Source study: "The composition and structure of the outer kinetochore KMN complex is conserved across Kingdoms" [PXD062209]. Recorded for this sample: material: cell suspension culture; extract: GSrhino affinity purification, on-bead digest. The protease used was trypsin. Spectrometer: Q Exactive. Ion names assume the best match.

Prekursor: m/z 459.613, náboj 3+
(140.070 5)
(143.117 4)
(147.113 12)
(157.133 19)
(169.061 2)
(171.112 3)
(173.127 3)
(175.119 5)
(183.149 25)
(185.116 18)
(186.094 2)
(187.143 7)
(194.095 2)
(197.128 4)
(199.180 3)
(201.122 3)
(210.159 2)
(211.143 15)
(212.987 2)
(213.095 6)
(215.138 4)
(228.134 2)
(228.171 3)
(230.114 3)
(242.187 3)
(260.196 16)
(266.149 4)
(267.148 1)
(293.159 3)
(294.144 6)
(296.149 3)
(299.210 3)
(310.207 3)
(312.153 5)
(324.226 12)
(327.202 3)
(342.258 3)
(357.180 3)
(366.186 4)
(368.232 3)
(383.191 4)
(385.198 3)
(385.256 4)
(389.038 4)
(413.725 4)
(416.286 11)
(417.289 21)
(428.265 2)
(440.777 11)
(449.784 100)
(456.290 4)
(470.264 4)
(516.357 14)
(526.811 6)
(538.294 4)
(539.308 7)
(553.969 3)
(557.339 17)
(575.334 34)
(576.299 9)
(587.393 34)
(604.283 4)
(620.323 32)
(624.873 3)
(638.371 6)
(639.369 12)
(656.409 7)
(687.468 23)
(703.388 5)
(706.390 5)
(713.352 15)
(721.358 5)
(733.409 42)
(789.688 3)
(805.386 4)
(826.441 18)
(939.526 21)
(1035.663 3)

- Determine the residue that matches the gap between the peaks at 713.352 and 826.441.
  The interval measures 113.089 and matches leucine or isoleucine (L/I), residue mass 113.084.

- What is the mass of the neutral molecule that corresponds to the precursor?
  A neutral mass of 1375.817 Da follows from (m/z − 1.00728) × 3.

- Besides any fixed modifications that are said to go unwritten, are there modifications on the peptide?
  No modification to report.

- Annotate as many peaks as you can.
  147.113 [y1 +K], 576.299 [y5], 713.352 [y6 +H], 357.180 [y6++], 826.441 [y7 +L], 413.725 [y7++], 939.526 [y8 +I], 470.264 [y8++], 526.811 [y9++ +I], 575.334 [y10++ +P], 624.873 [y11++ +V], 228.171 [b2 +KV], 210.159 [b2-H2O], 211.143 [b2-NH3], 324.226 [b6-NH3++], 449.784 [b8-NH3++]

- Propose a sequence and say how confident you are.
  KVPIILHNESVK - very strong

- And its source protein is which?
  2,3-bisphosphoglycerate-dependent phosphoglycerate mutase 2 (gpmA2, F4I8M8), residues 151 to 162.

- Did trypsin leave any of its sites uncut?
  1, located after K1.